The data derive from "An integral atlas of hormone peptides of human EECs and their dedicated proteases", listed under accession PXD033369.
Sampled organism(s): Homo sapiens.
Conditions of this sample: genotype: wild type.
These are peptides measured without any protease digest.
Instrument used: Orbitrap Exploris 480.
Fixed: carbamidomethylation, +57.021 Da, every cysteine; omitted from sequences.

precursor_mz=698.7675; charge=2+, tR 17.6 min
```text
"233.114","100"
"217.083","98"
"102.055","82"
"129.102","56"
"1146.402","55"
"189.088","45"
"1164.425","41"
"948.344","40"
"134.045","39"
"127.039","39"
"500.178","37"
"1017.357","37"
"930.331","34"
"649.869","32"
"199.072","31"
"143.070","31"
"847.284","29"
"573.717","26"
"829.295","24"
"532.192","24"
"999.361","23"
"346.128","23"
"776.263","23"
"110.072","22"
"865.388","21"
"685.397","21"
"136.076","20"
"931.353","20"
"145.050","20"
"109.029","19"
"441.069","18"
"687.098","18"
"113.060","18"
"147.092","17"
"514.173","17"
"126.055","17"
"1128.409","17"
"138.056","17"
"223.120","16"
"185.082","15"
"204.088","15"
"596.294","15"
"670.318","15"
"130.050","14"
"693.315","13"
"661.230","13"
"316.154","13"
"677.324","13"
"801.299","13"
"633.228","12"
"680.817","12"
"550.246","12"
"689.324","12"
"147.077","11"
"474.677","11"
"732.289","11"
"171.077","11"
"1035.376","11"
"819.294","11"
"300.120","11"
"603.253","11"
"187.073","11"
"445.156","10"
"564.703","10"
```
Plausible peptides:
- SEEGEEDATSEVD, very high
Mods: none
Precursor error: +3.1 ppm
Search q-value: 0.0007
Taxon: Homo sapiens
Order taken from the database: S1-E2, G4-E5
Fragment assignments: 233.114 -> y(2), 217.083 -> b(2), 102.055 -> Imm-E, 1146.402 -> b(11)-H2O, 189.088 -> a(2), 1164.425 -> b(11), 948.344 -> b(9), 134.045 -> y(1), 1017.357 -> b(10)-H2O, 930.331 -> b(9)-H2O, 199.072 -> b(2)-H2O, 847.284 -> b(8), 829.295 -> b(8)-H2O, 532.192 -> b(5), 346.128 -> b(3), 776.263 -> b(7), 514.173 -> b(5)-H2O, 661.230 -> b(6), 316.154 -> internal SEV, 550.246 -> y(5), 1035.376 -> b(10), 603.253 -> y(6)-H2O, 187.073 -> internal EG, 445.156 -> internal EEGE